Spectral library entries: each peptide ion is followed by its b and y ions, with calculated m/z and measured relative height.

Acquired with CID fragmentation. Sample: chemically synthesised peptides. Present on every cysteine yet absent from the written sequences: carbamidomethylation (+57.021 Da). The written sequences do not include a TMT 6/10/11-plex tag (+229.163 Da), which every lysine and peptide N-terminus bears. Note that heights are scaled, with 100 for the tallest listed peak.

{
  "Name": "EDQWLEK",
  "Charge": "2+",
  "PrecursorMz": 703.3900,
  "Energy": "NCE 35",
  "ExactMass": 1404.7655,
  "peaks": [[359.2128, 15, "b1"], [376.2757, 35, "y1"], [402.7445, 6, "y4^2"], [474.2397, 100, "b2"], [505.3183, 27, "y2"], [602.2983, 24, "b3"], [618.4024, 28, "y3"], [788.3776, 22, "b4"], [804.4817, 25, "y4"], [901.4617, 21, "b5"], [932.5403, 57, "y5"], [1030.5043, 34, "b6"], [1047.5673, 25, "y6"]]
}

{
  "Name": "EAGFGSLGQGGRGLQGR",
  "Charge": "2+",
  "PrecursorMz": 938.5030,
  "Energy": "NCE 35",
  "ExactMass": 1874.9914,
  "peaks": [[359.2128, 8, "b1"], [430.2499, 5, "b2"], [473.2831, 3, "y4"], [487.2714, 4, "b3"], [530.3045, 11, "y5"], [621.8367, 1, "y13^2"], [634.3398, 5, "b4"], [673.8544, 4, "b12^2"], [686.4056, 2, "y6"], [691.3613, 5, "b5"], [695.3709, 1, "y14^2"], [723.8817, 5, "y15^2"], [743.4271, 2, "y7"], [758.9071, 3, "b14^2"], [759.4002, 100, "y16^2"], [778.3933, 6, "b6"], [800.4485, 4, "y8"], [822.9364, 7, "b15^2"], [851.4471, 18, "b16^2"], [891.4774, 8, "b7"], [948.4988, 3, "b8"], [985.5286, 4, "y10"], [1076.5574, 6, "b9"], [1098.6127, 2, "y11"], [1133.5789, 3, "b10"], [1185.6447, 2, "y12"], [1190.6003, 2, "b11"], [1242.6661, 2, "y13"], [1346.7014, 8, "b12"], [1403.7229, 2, "b13"], [1516.8070, 2, "b14"], [1517.7931, 4, "y16"], [1644.8655, 2, "b15"], [1701.8870, 10, "b16"]]
}

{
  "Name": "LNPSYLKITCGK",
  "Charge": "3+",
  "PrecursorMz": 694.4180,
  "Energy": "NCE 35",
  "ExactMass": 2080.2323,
  "peaks": [[343.2543, 24, "b1"], [376.2757, 10, "y1"], [433.2972, 19, "y2"], [457.2972, 43, "b2"], [554.3500, 3, "b3"], [582.8624, 14, "y6^2"], [593.3278, 27, "y3"], [637.8973, 56, "b7^2"], [639.4044, 18, "y7^2"], [641.3820, 7, "b4"], [720.9361, 7, "y8^2"], [744.9631, 32, "b9^2"], [764.4521, 8, "y9^2"], [804.4453, 8, "b5"], [807.4596, 22, "y5"], [812.9785, 100, "y10^2"], [824.9785, 19, "b10^2"], [853.4892, 5, "b11^2"], [869.9999, 96, "y11^2"], [917.5294, 9, "b6"], [1164.7175, 3, "y6"], [1277.8015, 1, "y7"]]
}

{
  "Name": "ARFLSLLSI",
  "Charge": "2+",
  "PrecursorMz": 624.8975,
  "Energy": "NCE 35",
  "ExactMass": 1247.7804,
  "peaks": [[219.1339, 10, "y2"], [332.2180, 1, "y3"], [359.2341, 2, "b4^2"], [402.7501, 6, "b5^2"], [445.3021, 16, "y4"], [457.3084, 2, "b2"], [459.2921, 33, "b6^2"], [515.8342, 100, "b7^2"], [559.3502, 99, "b8^2"], [604.3768, 12, "b3"], [717.4609, 3, "b4"], [804.4929, 5, "b5"], [917.5770, 24, "b6"], [1030.6610, 29, "b7"], [1117.6931, 4, "b8"]]
}

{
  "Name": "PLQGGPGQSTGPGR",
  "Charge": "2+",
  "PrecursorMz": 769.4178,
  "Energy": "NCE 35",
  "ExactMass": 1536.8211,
  "peaks": [[327.2230, 1, "b1"], [329.1932, 5, "y3"], [351.6801, 4, "y7^2"], [386.2146, 12, "y4"], [428.7172, 1, "y9^2"], [440.3070, 40, "b2"], [457.2279, 9, "y10^2"], [487.2623, 11, "y5"], [568.3656, 63, "b3"], [574.2944, 15, "y6"], [625.3871, 27, "b4"], [682.4086, 42, "b5"], [702.3529, 10, "y7"], [759.3744, 7, "y8"], [779.4613, 2, "b6"], [836.4828, 9, "b7"], [856.4272, 33, "y9"], [913.4486, 28, "y10"], [964.5413, 36, "b8"], [970.4701, 100, "y11"], [1051.5734, 17, "b9"], [1098.5287, 34, "y12"], [1152.6211, 22, "b10"], [1209.6425, 25, "b11"], [1211.6127, 15, "y13"], [1363.7168, 19, "b13"]]
}

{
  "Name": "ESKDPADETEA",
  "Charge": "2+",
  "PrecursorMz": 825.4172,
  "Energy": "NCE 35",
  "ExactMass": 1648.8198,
  "peaks": [[359.2128, 2, "b1"], [446.2448, 1, "b2"], [543.8134, 9, "b6^2"], [601.3269, 100, "b7^2"], [602.7984, 6, "y9^2"], [665.8482, 24, "b8^2"], [716.3720, 20, "b9^2"], [732.3046, 27, "y7"], [780.8933, 56, "b10^2"], [803.5027, 8, "b3"], [918.5297, 57, "b4"], [1086.6195, 1, "b6"], [1201.6465, 1, "b7"], [1291.6215, 4, "y10"], [1330.6891, 1, "b8"]]
}

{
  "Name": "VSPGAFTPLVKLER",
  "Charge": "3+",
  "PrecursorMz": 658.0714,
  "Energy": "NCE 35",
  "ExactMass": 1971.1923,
  "peaks": [[304.1616, 2, "y2"], [329.2386, 22, "b1"], [387.7554, 4, "y4^2"], [416.2707, 25, "b2"], [417.2456, 9, "y3"], [437.2896, 7, "y5^2"], [493.8316, 4, "y6^2"], [513.3234, 7, "b3"], [542.3580, 30, "y7^2"], [570.3448, 20, "b4"], [592.8818, 16, "y8^2"], [641.3820, 54, "b5"], [666.4161, 5, "y9^2"], [701.9346, 5, "y10^2"], [730.4454, 16, "y11^2"], [774.5035, 15, "y4"], [778.4843, 64, "b11^2"], [788.4504, 26, "b6"], [822.4877, 100, "y13^2"], [835.0263, 7, "b12^2"], [873.5719, 10, "y5"], [889.4981, 24, "b7"], [899.5476, 95, "b13^2"], [986.6560, 4, "y6"], [1083.7087, 43, "y7"], [1099.6349, 2, "b9"], [1184.7565, 7, "y8"], [1198.7034, 2, "b10"], [1331.8248, 4, "y9"], [1402.8619, 3, "y10"], [1459.8834, 1, "y11"]]
}

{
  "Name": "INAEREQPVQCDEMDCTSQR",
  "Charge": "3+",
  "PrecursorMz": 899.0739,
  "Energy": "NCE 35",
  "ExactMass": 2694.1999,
  "peaks": [[343.2543, 2, "b1"], [390.2096, 2, "y3"], [407.2426, 5, "b5^2"], [457.2972, 2, "b2"], [471.7639, 3, "b6^2"], [491.2572, 2, "y4"], [528.3343, 2, "b3"], [535.7932, 6, "b7^2"], [571.2161, 3, "y9^2"], [584.3196, 10, "b8^2"], [633.8538, 16, "b9^2"], [651.2879, 50, "y5"], [657.3769, 18, "b4"], [697.8831, 19, "b10^2"], [764.7949, 2, "y12^2"], [766.3148, 12, "y6"], [777.8984, 13, "b11^2"], [813.4780, 7, "b5"], [835.4119, 100, "b12^2"], [877.3505, 39, "y14^2"], [942.5206, 4, "b6"], [965.4534, 3, "b14^2"], [1019.9224, 7, "y16^2"], [1022.9669, 74, "b15^2"], [1026.3979, 33, "y8"], [1070.5792, 12, "b7"], [1084.4437, 6, "y17^2"], [1102.9823, 1, "b16^2"], [1119.9623, 2, "y18^2"], [1141.4248, 6, "y9"], [1153.5061, 2, "b17^2"], [1167.6320, 2, "b8"], [1176.9838, 11, "y19^2"], [1197.0221, 8, "b18^2"], [1261.0514, 11, "b19^2"], [1266.7003, 2, "b9"], [1301.4554, 3, "y10"], [1394.7589, 1, "b10"], [1429.5140, 5, "y11"]]
}

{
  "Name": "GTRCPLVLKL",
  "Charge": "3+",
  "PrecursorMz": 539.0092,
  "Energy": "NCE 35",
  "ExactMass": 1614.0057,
  "peaks": [[272.6739, 47, "b3^2"], [287.1917, 3, "b1"], [351.2598, 3, "y4^2"], [352.6892, 44, "b4^2"], [388.2393, 6, "b2"], [401.2156, 16, "b5^2"], [407.8018, 6, "y5^2"], [456.3282, 3, "y6^2"], [457.7576, 31, "b6^2"], [489.3598, 69, "y2"], [507.2918, 44, "b7^2"], [544.3405, 6, "b3"], [563.8339, 25, "b8^2"], [602.4438, 100, "y3"], [614.3940, 9, "y8^2"], [664.9179, 34, "y9^2"], [701.5123, 59, "y4"], [814.5963, 6, "y5"], [911.6491, 41, "y6"], [914.5079, 6, "b6"], [1013.5764, 9, "b7"], [1071.6798, 6, "y7"], [1126.6604, 6, "b8"]]
}

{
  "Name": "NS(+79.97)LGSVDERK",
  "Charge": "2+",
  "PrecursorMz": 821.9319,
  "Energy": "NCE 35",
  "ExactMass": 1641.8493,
  "peaks": [[344.2131, 3, "b1"], [376.2757, 24, "y1"], [438.2610, 3, "y5^2"], [511.2115, 4, "b2"], [532.3768, 15, "y2"], [566.8298, 3, "y8^2"], [634.2977, 23, "b9^2"], [650.3290, 3, "y9^2"], [661.4194, 100, "y3"], [681.3170, 3, "b4"], [768.3491, 11, "b5"], [776.4464, 21, "y4"], [867.4175, 5, "b6"], [875.5148, 5, "y5"], [962.5468, 5, "y6"], [982.4444, 63, "b7"], [1019.5683, 12, "y7"], [1111.4871, 6, "b8"], [1132.6523, 20, "y8"], [1267.5881, 6, "b9"], [1299.6508, 3, "y9"]]
}

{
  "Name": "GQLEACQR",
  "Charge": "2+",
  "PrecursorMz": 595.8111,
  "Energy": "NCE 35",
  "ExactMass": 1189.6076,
  "peaks": [[175.1190, 4, "y1"], [287.1917, 10, "b1"], [303.1775, 4, "y2"], [388.6896, 1, "y6^2"], [415.2502, 22, "b2"], [463.2082, 7, "y3"], [528.3343, 27, "b3"], [534.2453, 77, "y4"], [657.3769, 100, "b4"], [663.2879, 14, "y5"], [728.4140, 49, "b5"], [776.3719, 18, "y6"], [888.4446, 26, "b6"], [904.4305, 8, "y7"], [1016.5032, 21, "b7"]]
}